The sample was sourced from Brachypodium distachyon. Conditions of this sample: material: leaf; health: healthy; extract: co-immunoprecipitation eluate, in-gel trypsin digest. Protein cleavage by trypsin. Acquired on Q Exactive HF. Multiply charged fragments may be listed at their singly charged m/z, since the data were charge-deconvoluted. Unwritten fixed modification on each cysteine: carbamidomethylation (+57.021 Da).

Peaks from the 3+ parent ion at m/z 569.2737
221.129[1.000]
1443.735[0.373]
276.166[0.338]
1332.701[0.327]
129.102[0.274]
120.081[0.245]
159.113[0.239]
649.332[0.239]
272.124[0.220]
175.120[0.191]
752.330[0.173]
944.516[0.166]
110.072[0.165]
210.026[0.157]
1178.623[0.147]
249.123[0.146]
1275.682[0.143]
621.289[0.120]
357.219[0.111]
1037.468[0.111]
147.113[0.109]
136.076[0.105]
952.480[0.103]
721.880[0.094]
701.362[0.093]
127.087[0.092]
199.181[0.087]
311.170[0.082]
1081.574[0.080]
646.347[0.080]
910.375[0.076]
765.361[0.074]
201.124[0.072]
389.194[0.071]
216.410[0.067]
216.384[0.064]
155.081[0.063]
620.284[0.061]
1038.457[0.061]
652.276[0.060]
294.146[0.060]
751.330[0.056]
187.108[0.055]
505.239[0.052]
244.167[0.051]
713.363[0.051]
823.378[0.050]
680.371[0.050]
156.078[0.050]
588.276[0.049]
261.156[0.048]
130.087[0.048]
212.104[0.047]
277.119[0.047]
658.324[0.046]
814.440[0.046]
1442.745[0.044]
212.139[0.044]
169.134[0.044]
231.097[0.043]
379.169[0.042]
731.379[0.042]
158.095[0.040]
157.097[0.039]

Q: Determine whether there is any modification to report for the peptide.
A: Reportable modification: yes; deamidation on N5 and oxidation on M11.

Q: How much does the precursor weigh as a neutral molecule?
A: Multiplying (m/z − 1.00728) by 3 gives a neutral mass of 1704.799 Da.

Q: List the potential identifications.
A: NPVHN(+0.98)GHALLM(+15.99)NDTR (90%)

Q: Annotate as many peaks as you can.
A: 175.12 = y(1) | 276.17 = y(2) | 505.24 = y(4) | 652.28 = y(5) | 765.36 = y(6) | 212.10 = b(2) | 311.17 = b(3) | 620.28 = b(6) | 379.17 = b(7)++ | 658.32 = b(12)++ | 158.10 = y(1)-NH3 | 588.28 = y(5)-CH4SO | 701.36 = y(6)-CH4SO | 814.44 = y(7)-CH4SO | 621.29 = y(11)-NH3++ | 294.15 = b(3)-NH3 | 110.07 = imm. H

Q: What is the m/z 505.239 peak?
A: Ion y(4) is the peak at m/z 505.239: the last 4 residues (NDTR), charge 1+.

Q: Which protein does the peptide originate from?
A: sulfate adenylyltransferase (BRADI_5g01950v3, I1IVU3), residues 269 to 283.

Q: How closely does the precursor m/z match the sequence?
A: The mass error is -0.5 ppm, as the calculated m/z is 569.2740.